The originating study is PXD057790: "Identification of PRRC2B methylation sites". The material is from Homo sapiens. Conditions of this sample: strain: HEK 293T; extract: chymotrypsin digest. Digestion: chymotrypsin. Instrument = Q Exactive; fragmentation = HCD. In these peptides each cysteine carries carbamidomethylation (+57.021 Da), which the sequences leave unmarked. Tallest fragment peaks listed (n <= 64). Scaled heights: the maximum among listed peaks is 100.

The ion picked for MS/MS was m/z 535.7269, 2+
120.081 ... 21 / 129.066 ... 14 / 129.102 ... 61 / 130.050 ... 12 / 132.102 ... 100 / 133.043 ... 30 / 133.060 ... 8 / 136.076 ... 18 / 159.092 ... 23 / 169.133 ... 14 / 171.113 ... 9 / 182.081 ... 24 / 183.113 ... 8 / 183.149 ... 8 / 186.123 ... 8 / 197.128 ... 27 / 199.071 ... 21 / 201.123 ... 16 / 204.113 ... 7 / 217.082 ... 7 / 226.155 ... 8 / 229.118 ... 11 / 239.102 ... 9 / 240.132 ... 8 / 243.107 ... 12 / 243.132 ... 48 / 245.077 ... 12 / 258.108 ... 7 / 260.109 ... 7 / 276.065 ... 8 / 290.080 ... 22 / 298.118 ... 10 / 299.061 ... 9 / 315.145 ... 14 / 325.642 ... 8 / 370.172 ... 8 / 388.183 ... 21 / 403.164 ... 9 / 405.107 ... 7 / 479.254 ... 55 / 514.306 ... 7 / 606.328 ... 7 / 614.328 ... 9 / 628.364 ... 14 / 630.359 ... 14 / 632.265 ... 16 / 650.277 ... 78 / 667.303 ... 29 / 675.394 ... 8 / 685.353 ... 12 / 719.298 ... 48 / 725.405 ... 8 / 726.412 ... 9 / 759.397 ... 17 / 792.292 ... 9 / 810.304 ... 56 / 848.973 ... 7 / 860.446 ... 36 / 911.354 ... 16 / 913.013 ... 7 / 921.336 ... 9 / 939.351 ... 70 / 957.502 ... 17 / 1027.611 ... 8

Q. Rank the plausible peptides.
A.
1. KGSDFDCEL (99%)

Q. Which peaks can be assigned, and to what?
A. 132.10 (y1) | 186.12 (b2) | 388.18 (b4) | 650.28 (b6) | 325.64 (b6++) | 810.30 (b7) | 939.35 (b8) | 243.13 (y2-H2O) | 403.16 (y3-H2O) | 370.17 (b4-H2O) | 632.27 (b6-H2O) | 792.29 (b7-H2O) | 921.34 (b8-H2O) | 911.35 (a8) | 405.11 (int DCE) | 120.08 (imm F) | 133.04 (imm C(cam))

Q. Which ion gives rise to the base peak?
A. For m/z 132.102, the assignment is y1: the last residue (L), charge 1+.

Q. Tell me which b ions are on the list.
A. b2, b4, b6, b7 and b8.

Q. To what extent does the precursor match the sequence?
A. With a calculated m/z of 535.7266, the error comes to +0.6 ppm.

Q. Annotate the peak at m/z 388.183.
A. m/z 388.183 is due to b4, that is, the first 4 residues (KGSD), charge 1+.